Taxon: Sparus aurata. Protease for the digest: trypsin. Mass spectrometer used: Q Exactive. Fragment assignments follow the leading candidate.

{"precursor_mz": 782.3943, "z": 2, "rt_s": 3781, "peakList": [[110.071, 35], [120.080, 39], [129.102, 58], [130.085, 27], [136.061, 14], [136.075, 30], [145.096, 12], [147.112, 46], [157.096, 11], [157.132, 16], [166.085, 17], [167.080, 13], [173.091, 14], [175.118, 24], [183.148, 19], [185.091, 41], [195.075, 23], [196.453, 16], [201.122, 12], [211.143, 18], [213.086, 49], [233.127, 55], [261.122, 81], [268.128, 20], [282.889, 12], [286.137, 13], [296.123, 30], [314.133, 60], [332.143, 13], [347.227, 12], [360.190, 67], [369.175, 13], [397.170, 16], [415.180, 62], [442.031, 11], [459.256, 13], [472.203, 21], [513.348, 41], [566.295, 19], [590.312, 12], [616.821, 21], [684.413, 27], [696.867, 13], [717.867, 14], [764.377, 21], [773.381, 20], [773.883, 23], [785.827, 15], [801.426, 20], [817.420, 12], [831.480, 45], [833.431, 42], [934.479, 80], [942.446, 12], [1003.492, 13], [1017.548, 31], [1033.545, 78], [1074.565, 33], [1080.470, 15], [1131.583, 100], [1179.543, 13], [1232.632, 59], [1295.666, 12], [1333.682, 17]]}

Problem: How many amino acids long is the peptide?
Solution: 15 residues in total.

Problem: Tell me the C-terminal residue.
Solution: The residue is lysine (K).

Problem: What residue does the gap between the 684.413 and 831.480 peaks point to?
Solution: Here the gap is 147.067, a match for phenylalanine (F) with its residue mass of 147.068.

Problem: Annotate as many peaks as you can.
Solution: 147.112 [y1 +K], 513.348 [y4 +PLR], 684.413 [y6 +GN], 831.480 [y7 +F], 1017.548 [y9 +GE], 1074.565 [y10 +G], 1131.583 [y11 +G], 566.295 [y11++], 1232.632 [y12 +T], 616.821 [y12++], 1333.682 [y13 +T], 717.867 [y14++ +T], 332.143 [b3 +[+42.0106]-STT], 129.102 [y1-H2O], 130.085 [y1-NH3], 213.086 [b2-H2O], 314.133 [b3-H2O], 415.180 [b4-H2O], 472.203 [b5-H2O], 773.381 [precursor-H2O++], 183.148 [PL-CO internal], 211.143 [PL internal], 120.080 [F immonium], 773.883 [precursor-H2O++ isotope]

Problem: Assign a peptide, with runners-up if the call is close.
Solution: [+42.0106]-STTTGGGEFGNPLRK
Confidence: near certain
Other possibilities: nothing close

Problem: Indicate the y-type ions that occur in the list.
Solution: y1, y4, y6, y7, y9, y10, y11, y12, y13 and y14.